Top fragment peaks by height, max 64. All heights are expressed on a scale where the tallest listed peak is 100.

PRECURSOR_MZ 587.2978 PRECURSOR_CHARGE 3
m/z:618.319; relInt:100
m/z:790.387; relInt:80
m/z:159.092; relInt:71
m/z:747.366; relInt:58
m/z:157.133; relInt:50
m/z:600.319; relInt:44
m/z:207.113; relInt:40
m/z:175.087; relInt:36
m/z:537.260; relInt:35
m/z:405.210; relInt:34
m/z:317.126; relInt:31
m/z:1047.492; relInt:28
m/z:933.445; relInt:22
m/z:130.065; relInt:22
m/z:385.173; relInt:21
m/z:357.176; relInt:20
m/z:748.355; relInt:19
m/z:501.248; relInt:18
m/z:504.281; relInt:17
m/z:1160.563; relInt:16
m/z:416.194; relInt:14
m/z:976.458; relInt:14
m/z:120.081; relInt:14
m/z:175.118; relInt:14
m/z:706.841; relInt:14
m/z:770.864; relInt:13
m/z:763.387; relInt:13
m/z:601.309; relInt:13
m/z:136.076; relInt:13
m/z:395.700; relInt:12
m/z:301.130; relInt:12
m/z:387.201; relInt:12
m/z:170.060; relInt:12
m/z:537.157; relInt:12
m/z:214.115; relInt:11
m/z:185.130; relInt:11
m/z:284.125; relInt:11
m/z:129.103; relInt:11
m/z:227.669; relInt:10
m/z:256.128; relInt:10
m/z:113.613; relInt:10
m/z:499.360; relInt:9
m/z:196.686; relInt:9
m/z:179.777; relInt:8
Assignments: 618.319 y5 | 159.092 imm. W | 747.366 y6 | 157.133 a2 | 600.319 b5 | 405.210 y3 | 317.126 internal W[Oxidation]N | 1047.492 y8 | 933.445 y7 | 501.248 b4 | 504.281 y4 | 1160.563 y9 | 416.194 internal W[Oxidation]NV | 175.118 y1 | 301.130 internal NW | 387.201 b3 | 185.130 b2
Top candidate: AIW[Oxidation]NVINWENVTER
Assignment confidence: likely

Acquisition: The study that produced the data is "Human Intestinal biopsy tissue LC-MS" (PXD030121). This one is from Homo sapiens. Sample conditions: material: colon biopsy tissue; clinical group: severe ulcerative colitis; treatment: none (no infliximab history). The digestion used trypsin. Fragmentation was carried out by HCD, with Orbitrap Exploris 480 as the instrument.